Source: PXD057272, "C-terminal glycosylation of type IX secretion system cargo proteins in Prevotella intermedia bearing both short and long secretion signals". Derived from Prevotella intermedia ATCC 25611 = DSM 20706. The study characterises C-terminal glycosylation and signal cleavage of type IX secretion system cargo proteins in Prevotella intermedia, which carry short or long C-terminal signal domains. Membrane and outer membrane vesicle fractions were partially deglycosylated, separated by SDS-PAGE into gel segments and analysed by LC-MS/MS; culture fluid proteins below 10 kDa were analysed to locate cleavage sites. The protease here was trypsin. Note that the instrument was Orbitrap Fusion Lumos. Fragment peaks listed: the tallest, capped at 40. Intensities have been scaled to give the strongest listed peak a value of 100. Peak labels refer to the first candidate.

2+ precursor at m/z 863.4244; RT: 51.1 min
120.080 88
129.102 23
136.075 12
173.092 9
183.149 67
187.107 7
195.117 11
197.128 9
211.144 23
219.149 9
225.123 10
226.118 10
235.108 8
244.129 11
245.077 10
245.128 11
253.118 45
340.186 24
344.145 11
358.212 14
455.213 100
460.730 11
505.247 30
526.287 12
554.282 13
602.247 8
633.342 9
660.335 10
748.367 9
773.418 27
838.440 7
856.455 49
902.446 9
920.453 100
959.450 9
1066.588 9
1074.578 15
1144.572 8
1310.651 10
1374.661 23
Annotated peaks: 253.118 (y2), 173.092 (b2), 660.335 (b6), 773.418 (b7), 920.453 (b8), 460.730 (b8(2+)), 1374.661 (b12), 235.108 (y2-H2O), 856.455 (b8-CH4SO), 902.446 (b8-H2O), 1066.588 (b10-CH4SO), 340.186 (internal-PIE), 344.145 (internal-EDV), 358.212 (internal-PFL), 455.213 (internal-PIED), 505.247 (internal-PFLM[+15.9949]), 554.282 (internal-PIEDV), 120.080 (immonium F)
Putative peptide: ATDKPFLM[+15.9949]PIEDVFS (very high)
Modified residues: oxidation on M8 | Precursor mass error: +0.6 ppm | Explained intensity: 66% | Bond coverage: 6 of 14 | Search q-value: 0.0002 | Source protein: Elongation factor Tu (tuf, A0A2G9IHV0) | Location: 207-221 | Organism: Prevotella intermedia | Termini: one end was not made by the enzyme | Stretches of unproven order: A1-T2, D3-F6, P9-D12, F14-S15